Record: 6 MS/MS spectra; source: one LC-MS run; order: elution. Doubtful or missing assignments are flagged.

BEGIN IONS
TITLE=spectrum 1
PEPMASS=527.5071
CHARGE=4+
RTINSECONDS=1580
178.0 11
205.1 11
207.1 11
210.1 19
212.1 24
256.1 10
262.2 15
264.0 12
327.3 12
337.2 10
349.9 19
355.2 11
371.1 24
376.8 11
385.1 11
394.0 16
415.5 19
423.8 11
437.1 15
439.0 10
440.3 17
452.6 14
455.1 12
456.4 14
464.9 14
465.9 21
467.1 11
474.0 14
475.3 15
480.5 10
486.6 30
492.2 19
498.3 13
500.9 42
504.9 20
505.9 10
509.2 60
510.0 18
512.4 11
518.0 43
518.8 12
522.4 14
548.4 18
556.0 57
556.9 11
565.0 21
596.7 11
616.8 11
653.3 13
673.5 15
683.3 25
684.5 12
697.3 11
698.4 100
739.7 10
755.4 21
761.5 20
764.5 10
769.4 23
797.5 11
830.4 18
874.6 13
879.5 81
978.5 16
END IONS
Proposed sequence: LIHVGDEDVQAC(cam)AGTHVER isolated at M+1
Confidence: high, 90%
Bond coverage: 6 of 18
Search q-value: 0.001
Observed mass: 2105.999 Da (M+1 peak)
Residues the ladder does not order: L1-E7, A11-C12, G14-R19
Peaks accounted for:
698.4 → y6
769.4 → y7
500.9 → y9++
565.0 → y10++
764.5 → b7
879.5 → b8
440.3 → b8++
978.5 → b9
556.0 → y10-H2O++

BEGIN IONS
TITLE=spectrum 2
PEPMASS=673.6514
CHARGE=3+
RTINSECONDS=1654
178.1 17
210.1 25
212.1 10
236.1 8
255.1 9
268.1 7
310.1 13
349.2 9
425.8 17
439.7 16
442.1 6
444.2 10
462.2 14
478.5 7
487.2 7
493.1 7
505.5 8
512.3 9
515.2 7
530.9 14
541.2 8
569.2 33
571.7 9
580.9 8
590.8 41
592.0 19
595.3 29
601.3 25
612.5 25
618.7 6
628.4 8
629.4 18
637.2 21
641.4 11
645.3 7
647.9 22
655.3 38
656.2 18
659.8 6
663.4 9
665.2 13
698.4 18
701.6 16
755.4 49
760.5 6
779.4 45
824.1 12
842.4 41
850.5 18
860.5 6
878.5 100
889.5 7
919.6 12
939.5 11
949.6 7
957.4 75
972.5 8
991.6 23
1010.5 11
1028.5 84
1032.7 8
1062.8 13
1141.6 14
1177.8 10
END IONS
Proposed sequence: LIHEN(deam)GNVLADSGEGYSSR
Confidence: high, 85%
Could also be: LIHENGN(deam)VLADSGEGYSSR [very low, 5%]
Too few site-determining ions to place the modification firmly.
Bond coverage: 11 of 18
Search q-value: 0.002
Observed mass: 2017.932 Da
Residues the ladder does not order: L1-G6, S17-R19
Peaks accounted for under the best match:
349.2 → y3
512.3 → y4
569.2 → y5
698.4 → y6
755.4 → y7
842.4 → y8
957.4 → y9
1028.5 → y10
515.2 → y10++
1141.6 → y11
571.7 → y11++
665.2 → b6
779.4 → b7
878.5 → b8
439.7 → b8++
991.6 → b9
1177.8 → b11
1010.5 → y10-H2O
860.5 → b8-H2O
487.2 → b9-H2O++
850.5 → a8

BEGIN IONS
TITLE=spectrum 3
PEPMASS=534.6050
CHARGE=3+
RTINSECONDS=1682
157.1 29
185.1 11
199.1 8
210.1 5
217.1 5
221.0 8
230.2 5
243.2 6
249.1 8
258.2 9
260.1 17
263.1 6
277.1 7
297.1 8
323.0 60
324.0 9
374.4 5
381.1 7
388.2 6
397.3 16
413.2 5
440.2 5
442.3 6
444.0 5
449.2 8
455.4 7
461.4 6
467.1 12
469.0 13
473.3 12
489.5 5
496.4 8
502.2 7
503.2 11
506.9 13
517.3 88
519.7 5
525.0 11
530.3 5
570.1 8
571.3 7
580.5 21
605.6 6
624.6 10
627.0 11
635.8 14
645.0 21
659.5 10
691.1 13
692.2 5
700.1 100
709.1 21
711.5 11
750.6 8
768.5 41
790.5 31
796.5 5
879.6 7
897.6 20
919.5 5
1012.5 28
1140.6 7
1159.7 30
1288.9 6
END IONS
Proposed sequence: AIQEFDEGSQVHLK isolated at M+1
Confidence: very high, 99%
Bond coverage: 11 of 13
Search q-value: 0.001
Observed mass: 1600.793 Da (M+1 peak)
Residues the ladder does not order: A1-I2, L13-K14
Peaks accounted for:
260.1 → y2
397.3 → y3
199.1 → y3++
496.4 → y4
624.6 → y5
711.5 → y6
768.5 → y7
897.6 → y8
449.2 → y8++
1012.5 → y9
506.9 → y9++
1159.7 → y10
580.5 → y10++
645.0 → y11++
709.1 → y12++
473.3 → y12+++
185.1 → b2
442.3 → b4
489.5 → b9++
243.2 → y2-NH3
700.1 → y12-H2O++
157.1 → a2 or b3++

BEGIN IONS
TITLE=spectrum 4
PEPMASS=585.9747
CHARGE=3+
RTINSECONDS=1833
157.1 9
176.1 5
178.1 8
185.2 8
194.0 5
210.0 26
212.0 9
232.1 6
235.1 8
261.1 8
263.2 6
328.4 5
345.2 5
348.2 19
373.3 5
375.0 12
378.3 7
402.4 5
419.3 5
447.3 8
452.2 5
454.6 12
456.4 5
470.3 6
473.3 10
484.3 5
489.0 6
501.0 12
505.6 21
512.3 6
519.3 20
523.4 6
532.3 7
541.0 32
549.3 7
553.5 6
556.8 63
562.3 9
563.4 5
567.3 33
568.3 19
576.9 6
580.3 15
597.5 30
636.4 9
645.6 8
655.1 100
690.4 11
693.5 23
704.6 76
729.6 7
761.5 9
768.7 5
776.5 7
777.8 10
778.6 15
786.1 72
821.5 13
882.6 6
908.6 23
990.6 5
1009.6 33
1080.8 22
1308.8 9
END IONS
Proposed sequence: SPYVDLATSQGYKLGR isolated at M+1
Confidence: very high, 99%
Bond coverage: 14 of 15
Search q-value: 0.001
Observed mass: 1754.902 Da (M+1 peak)
Residues the ladder does not order: G15-R16
Peaks accounted for:
232.1 → y2
345.2 → y3
473.3 → y4
636.4 → y5
693.5 → y6
821.5 → y7
908.6 → y8
454.6 → y8++
1009.6 → y9
505.6 → y9++
1080.8 → y10
541.0 → y10++
597.5 → y11++
1308.8 → y12
655.1 → y12++
704.6 → y13++
786.1 → y14++
556.8 → y15+++
185.2 → b2
348.2 → b3
447.3 → b4
562.3 → b5
328.4 → y3-NH3
456.4 → y4-NH3
419.3 → a4
157.1 → a2 or y1-H2O

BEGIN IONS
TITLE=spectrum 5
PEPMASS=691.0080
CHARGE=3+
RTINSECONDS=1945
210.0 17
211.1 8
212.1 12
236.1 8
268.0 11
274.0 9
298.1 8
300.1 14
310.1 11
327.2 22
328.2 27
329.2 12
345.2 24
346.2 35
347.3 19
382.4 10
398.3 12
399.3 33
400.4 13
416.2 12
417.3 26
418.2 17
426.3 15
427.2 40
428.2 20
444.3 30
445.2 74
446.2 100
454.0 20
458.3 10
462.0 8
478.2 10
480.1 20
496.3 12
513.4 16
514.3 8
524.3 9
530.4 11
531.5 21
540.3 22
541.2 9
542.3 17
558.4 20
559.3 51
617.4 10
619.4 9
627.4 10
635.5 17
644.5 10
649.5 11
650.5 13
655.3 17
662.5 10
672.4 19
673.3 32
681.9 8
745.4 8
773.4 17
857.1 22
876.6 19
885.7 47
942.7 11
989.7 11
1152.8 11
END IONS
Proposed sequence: ADLGGSEDATYLMQSVQKR isolated at M+2
Confidence: high, 90%
Bond coverage: 8 of 18
Observed mass: 2070.002 Da (M+2 peak)
Residues the ladder does not order: A1-L3, G5-A9, M13-Q14, V16-R19
Peaks accounted for:
530.4 → y4
617.4 → y5
876.6 → y7
989.7 → y8
1152.8 → y9
627.4 → y10++
857.1 → y15++
885.7 → y16++
300.1 → b3
513.4 → y4-NH3

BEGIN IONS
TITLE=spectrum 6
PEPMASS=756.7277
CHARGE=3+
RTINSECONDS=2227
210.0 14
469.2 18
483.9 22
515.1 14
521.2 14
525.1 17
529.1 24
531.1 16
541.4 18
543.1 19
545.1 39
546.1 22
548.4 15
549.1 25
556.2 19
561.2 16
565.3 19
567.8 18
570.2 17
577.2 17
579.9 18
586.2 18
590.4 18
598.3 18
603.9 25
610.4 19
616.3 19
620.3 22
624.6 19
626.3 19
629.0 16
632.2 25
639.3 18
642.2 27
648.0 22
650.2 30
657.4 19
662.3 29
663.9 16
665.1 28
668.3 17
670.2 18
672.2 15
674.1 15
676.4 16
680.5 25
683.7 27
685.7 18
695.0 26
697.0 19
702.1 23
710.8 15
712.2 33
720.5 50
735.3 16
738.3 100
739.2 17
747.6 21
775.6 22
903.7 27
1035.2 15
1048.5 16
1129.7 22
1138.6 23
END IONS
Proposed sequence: TAADFLKNYNPEQILVTSSR isolated at M+1
Confidence: low, 40%
Could also be: anything else [low, 60%]
Observed mass: 2267.161 Da (M+1 peak)
Peaks accounted for:
662.3 → y6
775.6 → y7
903.7 → y8
1129.7 → y10
565.3 → y10++
1138.6 → b10
570.2 → b10++
674.1 → b12-H2O++
738.3 → b13-H2O++ or b13-NH3++

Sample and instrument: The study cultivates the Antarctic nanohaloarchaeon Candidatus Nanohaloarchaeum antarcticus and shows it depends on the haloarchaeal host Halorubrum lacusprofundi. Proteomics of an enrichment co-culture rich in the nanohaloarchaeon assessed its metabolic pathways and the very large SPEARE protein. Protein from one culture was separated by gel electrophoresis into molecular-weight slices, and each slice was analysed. Conditions of this sample: run type: fraction series; organism: Candidatus Nanohaloarchaeum antarcticus with Halorubrum lacusprofundi (enrichment co-culture); material: cells (whole cell protein extract); extract: SDS-PAGE gel slice, in-gel trypsin digest; fraction: gel slice above 315 kDa. The protein sample was treated with trypsin for digestion. MS instrument: Orbitrap Fusion Lumos. The fragment scans are low resolution (about ±0.5 m/z).